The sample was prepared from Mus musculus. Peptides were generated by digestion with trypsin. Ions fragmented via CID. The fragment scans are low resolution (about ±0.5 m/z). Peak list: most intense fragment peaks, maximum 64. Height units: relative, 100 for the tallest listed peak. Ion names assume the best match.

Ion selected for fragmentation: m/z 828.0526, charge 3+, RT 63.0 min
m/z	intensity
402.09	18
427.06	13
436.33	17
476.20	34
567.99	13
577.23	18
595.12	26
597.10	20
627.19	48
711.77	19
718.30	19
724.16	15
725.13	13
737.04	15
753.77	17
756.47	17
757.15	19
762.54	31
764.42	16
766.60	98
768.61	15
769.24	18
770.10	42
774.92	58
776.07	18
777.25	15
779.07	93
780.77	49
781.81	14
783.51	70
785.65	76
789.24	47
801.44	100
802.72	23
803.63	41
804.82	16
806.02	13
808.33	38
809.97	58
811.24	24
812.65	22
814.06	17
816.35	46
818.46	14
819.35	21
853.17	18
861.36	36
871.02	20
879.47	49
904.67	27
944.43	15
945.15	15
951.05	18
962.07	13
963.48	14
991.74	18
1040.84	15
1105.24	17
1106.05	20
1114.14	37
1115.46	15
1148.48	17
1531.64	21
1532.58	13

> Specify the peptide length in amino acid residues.
19 amino acid residues.

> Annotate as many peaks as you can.
766.60 is y13++ | 879.47 is y15++ | 627.19 is b4-H3PO4 | 770.10 is b18+++ | 861.36 is y7 | 476.20 is b6++ or b7-H3PO4++ | 762.54 is b12-H3PO4++ | 595.12 is y5 | 811.24 is b12++ | 1531.64 is y13 | 718.30 is y12++ | 711.77 is b11-H3PO4++ | 577.23 is y5-H2O | 402.09 is b2 | 1148.48 is y9 | 1040.84 is y17++ | 724.16 is y6 | 944.43 is b14++ or y8-H2O | 1532.58 is y13 13C

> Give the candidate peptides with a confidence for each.
[TMT6plex]-GDRS[Phospho]PEPGQTWTHEVFSSR
Confidence in the match: 98%
Also possible: nothing close

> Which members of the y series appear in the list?
y5, y6, y7, y9, y12, y13, y15 and y17.

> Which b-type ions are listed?
b2, b12 and b18.

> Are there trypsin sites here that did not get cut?
The peptide has 1, after R3.